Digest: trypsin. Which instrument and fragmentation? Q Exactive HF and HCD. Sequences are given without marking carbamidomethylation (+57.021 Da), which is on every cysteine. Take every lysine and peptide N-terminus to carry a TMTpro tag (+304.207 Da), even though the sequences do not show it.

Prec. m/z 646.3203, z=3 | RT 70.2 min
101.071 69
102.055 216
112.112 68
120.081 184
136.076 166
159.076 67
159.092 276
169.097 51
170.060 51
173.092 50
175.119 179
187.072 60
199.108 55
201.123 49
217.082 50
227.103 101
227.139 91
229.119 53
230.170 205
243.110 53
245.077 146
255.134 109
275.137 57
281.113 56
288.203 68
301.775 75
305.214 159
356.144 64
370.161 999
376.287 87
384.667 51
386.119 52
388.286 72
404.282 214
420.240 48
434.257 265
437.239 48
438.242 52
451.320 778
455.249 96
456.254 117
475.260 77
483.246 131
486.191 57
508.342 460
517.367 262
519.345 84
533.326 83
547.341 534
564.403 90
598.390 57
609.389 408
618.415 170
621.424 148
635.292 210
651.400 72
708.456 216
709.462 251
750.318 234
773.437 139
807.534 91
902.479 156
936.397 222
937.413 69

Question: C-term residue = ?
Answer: R, arginine.

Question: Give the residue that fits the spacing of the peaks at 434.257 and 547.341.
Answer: The gap comes to 113.084. The residue that fits is leucine or isoleucine (L/I), residue mass 113.084.

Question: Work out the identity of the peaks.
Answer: 175.119 -> y1 +R | 475.260 -> y5 | 635.292 -> y6 +C | 750.318 -> y7 +D | 936.397 -> y8 +W | 434.257 -> b1 +E | 547.341 -> b2 +I | 773.437 -> b4 +PE | 902.479 -> b5 +E | 519.345 -> a2 | 356.144 -> internal PEE | 102.055 -> immonium E | 159.092 -> immonium W | 305.214 -> intact tag

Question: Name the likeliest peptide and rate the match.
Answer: EIPEEVWDCGSGVR (confidence 0.99)

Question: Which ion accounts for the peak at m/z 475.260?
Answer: m/z 475.260 is assigned as y5, that is, the last 5 residues (GSGVR), charge 1+.

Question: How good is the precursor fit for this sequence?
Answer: The calculated m/z equals 646.3180; accordingly, the error equals +3.6 ppm.

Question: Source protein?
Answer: LRR repeats and ubiquitin-like domain-containing protein At2g30105 (At2g30105, P0C895), residues 143 to 156; the same sequence is also encoded elsewhere (other genes: 3).